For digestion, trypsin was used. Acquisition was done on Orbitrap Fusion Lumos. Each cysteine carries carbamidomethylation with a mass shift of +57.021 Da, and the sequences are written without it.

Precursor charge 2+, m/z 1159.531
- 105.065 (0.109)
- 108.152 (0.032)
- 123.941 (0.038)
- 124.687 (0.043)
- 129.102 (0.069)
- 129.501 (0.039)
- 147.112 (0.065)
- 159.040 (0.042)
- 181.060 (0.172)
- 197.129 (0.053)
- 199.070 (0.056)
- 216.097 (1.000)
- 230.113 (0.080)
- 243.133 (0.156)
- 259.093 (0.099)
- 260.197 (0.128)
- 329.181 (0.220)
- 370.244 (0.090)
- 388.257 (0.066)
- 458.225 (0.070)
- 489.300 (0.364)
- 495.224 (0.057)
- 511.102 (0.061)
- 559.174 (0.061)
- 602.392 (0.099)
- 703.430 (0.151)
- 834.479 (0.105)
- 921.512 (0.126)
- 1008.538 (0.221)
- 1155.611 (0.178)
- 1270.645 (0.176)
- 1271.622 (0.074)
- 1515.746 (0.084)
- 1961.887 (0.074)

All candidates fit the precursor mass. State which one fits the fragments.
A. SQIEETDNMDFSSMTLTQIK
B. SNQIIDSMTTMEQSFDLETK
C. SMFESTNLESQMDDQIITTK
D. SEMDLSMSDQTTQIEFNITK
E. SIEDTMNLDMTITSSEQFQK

Choose A, SQIEETDNMDFSSMTLTQIK. b and y ions matched: 15 for A, 1 for B, 2 for C, 1 for D and 1 for E.

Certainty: 0.99
Annotated peaks:
mz,ion
129.102,y1-H2O
147.112,y1
199.070,b2-NH3
216.097,b2
230.113,int. TQ
243.133,int. IE
259.093,int. EE
260.197,y2
329.181,b3
370.244,y3-H2O
388.257,y3
458.225,b4
489.300,y4
602.392,y5
703.430,y6
834.479,y7
921.512,y8
1008.538,y9
1155.611,y10
1270.645,y11
1515.746,y13